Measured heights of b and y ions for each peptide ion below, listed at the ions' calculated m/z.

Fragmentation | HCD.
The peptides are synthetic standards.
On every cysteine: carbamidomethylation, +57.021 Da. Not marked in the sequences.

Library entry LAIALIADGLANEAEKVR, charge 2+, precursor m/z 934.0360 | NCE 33
mz 369.250 intensity 100 b4
mz 1272.654 intensity 80 y12
mz 482.334 intensity 59 b5
mz 298.213 intensity 56 b3
mz 1086.590 intensity 50 y10
mz 1201.617 intensity 40 y11
mz 1385.738 intensity 40 y13
mz 916.485 intensity 28 y8
mz 185.128 intensity 25 b2
mz 845.448 intensity 13 y7
mz 1498.822 intensity 13 y14
mz 175.119 intensity 10 y1
mz 402.282 intensity 10 y3
mz 595.418 intensity 9 b6
mz 602.362 intensity 9 y5
mz 785.433 intensity 9 y15(2+)
mz 693.373 intensity 7 y13(2+)
mz 1029.569 intensity 7 y9
mz 1569.859 intensity 7 y15
mz 749.915 intensity 6 y14(2+)
mz 731.405 intensity 5 y6
mz 841.975 intensity 5 y16(2+)
mz 274.187 intensity 4 y2
mz 531.325 intensity 4 y4
mz 636.831 intensity 4 y12(2+)
mz 838.503 intensity 4 b9
mz 666.455 intensity 3 b7
mz 543.799 intensity 2 y10(2+)
mz 601.312 intensity 2 y11(2+)
mz 781.482 intensity 2 b8
mz 877.494 intensity 1 y17(2+)

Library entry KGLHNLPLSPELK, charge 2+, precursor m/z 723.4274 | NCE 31
mz 783.461 intensity 100 y7
mz 486.292 intensity 89 y4
mz 260.197 intensity 79 y2
mz 663.394 intensity 74 b6
mz 960.562 intensity 63 b9
mz 1186.658 intensity 53 b11
mz 147.113 intensity 42 y1
mz 574.327 intensity 42 y10(2+)
mz 436.267 intensity 37 b4
mz 593.833 intensity 37 b11(2+)
mz 1010.588 intensity 37 y9
mz 873.531 intensity 32 b8
mz 573.324 intensity 26 y5
mz 659.380 intensity 26 y12(2+)
mz 896.545 intensity 26 y8
mz 480.785 intensity 21 b9(2+)
mz 1299.742 intensity 21 b12
mz 550.310 intensity 16 b5
mz 650.375 intensity 16 b12(2+)
mz 1147.647 intensity 16 y10
mz 299.208 intensity 11 b3
mz 437.269 intensity 11 b8(2+)
mz 529.311 intensity 11 b10(2+)
mz 1317.753 intensity 11 y12
mz 389.239 intensity 5 y3
mz 630.869 intensity 5 y11(2+)

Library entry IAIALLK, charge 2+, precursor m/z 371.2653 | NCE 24
mz 628.439 intensity 100 y6
mz 557.402 intensity 91 y5
mz 185.128 intensity 44 b2
mz 444.318 intensity 24 y4
mz 298.213 intensity 15 b3
mz 369.250 intensity 13 b4
mz 260.197 intensity 12 y2
mz 373.281 intensity 9 y3
mz 147.113 intensity 6 y1
mz 279.205 intensity 4 y5(2+)
mz 482.334 intensity 4 b5

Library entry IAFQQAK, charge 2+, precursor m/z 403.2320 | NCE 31
mz 692.373 intensity 100 y6
mz 621.336 intensity 79 y5
mz 346.208 intensity 27 y3
mz 185.128 intensity 24 b2
mz 474.267 intensity 19 y4
mz 218.150 intensity 9 y2
mz 147.113 intensity 7 y1
mz 311.171 intensity 3 y5(2+)

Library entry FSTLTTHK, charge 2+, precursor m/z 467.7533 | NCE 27
mz 700.399 intensity 100 y6
mz 787.431 intensity 70 y7
mz 486.267 intensity 44 y4
mz 235.108 intensity 36 b2
mz 599.351 intensity 36 y5
mz 394.219 intensity 22 y7(2+)
mz 147.113 intensity 20 y1
mz 350.703 intensity 19 y6(2+)
mz 385.219 intensity 16 y3
mz 284.172 intensity 14 y2
mz 336.155 intensity 5 b3